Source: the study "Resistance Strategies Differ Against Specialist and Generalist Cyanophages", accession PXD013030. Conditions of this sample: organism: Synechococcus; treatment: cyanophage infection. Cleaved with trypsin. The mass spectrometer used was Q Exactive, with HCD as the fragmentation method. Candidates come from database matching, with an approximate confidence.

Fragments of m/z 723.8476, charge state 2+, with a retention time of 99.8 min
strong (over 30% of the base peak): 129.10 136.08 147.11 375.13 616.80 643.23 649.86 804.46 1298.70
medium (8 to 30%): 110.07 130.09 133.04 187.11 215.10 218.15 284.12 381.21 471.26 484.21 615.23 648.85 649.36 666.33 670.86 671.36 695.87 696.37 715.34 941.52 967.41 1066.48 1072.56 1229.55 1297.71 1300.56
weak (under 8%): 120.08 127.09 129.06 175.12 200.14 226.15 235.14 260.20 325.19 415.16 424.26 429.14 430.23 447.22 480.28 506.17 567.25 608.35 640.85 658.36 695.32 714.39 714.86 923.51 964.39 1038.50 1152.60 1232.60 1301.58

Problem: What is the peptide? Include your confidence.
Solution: DVC[+57.0215]MHPVQVYAK, confident

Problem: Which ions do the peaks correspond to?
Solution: 804.46 y7 | 375.13 b3 | 136.08 immonium Y | 147.11 y1 | 129.10 y1-H2O | 616.80 y10++ | 643.23 b5 | 218.15 y2 | 1066.48 b9 | 941.52 y8 | 381.21 y3 | 615.23 a5 | 110.07 immonium H | 133.04 immonium C(cam) | 130.09 y1-NH3 | 187.11 a2 | 967.41 b8 | 666.33 y11++ | 1229.55 b10 | 1072.56 y9 | 471.26 y8++ | 484.21 b8++ | 215.10 b2 | 715.34 parent-NH3++ | 424.26 internal PVQV | 325.19 internal PVQ | 1232.60 y10 | 506.17 b4 | 429.14 internal C[+57.0215]MH | 200.14 y2-H2O | 480.28 y4 | 658.36 internal PVQVYA

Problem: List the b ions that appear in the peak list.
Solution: b2, b3, b4, b5, b8, b9 and b10.

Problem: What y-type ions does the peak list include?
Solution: y1, y2, y3, y4, y7, y8, y9, y10 and y11.

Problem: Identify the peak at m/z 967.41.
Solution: The ion observed at m/z 967.41 is b8. It represents the first 8 residues (DVCMHPVQ), charge 1+.

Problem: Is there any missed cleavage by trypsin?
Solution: No, none.